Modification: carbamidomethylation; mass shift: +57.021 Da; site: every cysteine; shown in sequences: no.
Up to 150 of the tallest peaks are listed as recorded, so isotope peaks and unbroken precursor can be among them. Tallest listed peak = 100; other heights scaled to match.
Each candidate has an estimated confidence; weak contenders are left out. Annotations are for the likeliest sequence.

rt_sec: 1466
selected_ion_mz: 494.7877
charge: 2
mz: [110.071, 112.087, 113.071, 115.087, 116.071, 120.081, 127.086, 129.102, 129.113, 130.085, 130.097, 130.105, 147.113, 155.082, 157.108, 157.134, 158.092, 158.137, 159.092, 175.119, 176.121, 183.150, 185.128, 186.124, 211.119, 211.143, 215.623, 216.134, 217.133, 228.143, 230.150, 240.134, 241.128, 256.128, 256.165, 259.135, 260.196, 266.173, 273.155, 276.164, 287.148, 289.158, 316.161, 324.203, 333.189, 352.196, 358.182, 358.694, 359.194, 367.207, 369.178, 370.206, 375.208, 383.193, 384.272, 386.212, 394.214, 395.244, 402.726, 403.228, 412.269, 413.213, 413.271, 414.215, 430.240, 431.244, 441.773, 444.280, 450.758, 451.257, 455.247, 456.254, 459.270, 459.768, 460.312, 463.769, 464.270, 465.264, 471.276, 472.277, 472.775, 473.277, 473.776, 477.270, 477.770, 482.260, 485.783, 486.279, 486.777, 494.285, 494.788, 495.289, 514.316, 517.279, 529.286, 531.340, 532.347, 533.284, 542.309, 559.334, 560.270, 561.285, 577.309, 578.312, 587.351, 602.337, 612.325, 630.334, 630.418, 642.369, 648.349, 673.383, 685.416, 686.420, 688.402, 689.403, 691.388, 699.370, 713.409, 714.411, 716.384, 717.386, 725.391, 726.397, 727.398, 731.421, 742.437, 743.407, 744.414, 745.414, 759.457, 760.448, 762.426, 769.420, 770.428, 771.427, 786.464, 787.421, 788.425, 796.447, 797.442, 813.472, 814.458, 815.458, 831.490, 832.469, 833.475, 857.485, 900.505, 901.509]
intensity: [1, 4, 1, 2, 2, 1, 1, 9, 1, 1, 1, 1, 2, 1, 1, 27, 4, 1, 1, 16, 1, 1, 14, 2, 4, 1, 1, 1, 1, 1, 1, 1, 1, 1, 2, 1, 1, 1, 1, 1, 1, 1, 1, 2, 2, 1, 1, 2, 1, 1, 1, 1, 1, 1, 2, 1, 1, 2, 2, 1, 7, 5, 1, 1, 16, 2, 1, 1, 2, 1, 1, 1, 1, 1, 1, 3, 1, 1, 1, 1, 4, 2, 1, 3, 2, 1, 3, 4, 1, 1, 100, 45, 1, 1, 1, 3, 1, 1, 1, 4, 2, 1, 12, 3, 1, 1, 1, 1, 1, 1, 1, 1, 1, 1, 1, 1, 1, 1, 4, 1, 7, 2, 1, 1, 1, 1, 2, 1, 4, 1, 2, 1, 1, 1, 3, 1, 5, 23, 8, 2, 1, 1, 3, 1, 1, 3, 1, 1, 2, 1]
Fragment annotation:
* 175.119 = y1 +R
* 276.164 = y2 +T
* 333.189 = y3 +G
* 430.240 = y4 +P
* 215.623 = y4 2+
* 577.309 = y5 +F
* 289.158 = y5 2+
* 367.207 = y6 2+ +R
* 402.726 = y7 2+ +A
* 459.270 = y8 2+ +L
* 185.128 = b2 +AL
* 256.165 = b3 +A
* 412.269 = b4 +R
* 559.334 = b5 +F
* 713.409 = b7 +PG
* 814.458 = b8 +T
* 157.108 = y1-H2O
* 158.092 = y1-NH3
* 259.135 = y2-NH3
* 316.161 = y3-NH3
* 413.213 = y4-NH3
* 716.384 = y6-NH3
* 358.694 = y6-NH3 2+
* 787.421 = y7-NH3
* 394.214 = y7-NH3 2+
* 900.505 = y8-NH3
* 450.758 = y8-NH3 2+
* 395.244 = b4-NH3
* 542.309 = b5-NH3
* 796.447 = b8-H2O
* 157.134 = a2
* 384.272 = a4
* 531.340 = a5
* 685.416 = a7
* 786.464 = a8
* 485.783 = precursor-H2O 2+
* 486.279 = precursor-NH3 2+
* 494.788 = precursor 2+
* 127.086 = internal PG-CO
* 155.082 = internal PG
* 228.143 = internal AR
* 256.128 = internal PGT
* 112.087 = imm. R-NH3
* 120.081 = imm. F
* 129.113 = imm. R
* 158.137 = a2 iso1
* 176.121 = y1 iso1
* 403.228 = y7 2+ iso1
* 413.271 = b4 iso1
* 414.215 = y4-NH3 iso1
* 431.244 = y4 iso1
* 451.257 = y8-NH3 2+ iso1
* 459.768 = y8 2+ iso1
* 486.777 = precursor-NH3 2+ iso1
* 495.289 = precursor 2+ iso1
* 532.347 = a5 iso1
* 578.312 = y5 iso1
* 686.420 = a7 iso1
* 714.411 = b7 iso1
* 717.386 = y6-NH3 iso1
* 788.425 = y7-NH3 iso1
* 815.458 = b8 iso1
* 901.509 = y8-NH3 iso1
Best match: ALARFPGTR, probability 0.99
Molecular formula: C44H73N15O11
Observed mass: 987.561 Da
Residues the ladder does not order: none
Probable co-eluting peptide: TKEAVSILK (2+, m/z 494.80): y1 147.113, b2 230.150, y2 260.196, b3 359.194, y4 460.312, y6 630.418, y7 759.457

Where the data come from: Fragmentation method: HCD. Source: synthetic peptides.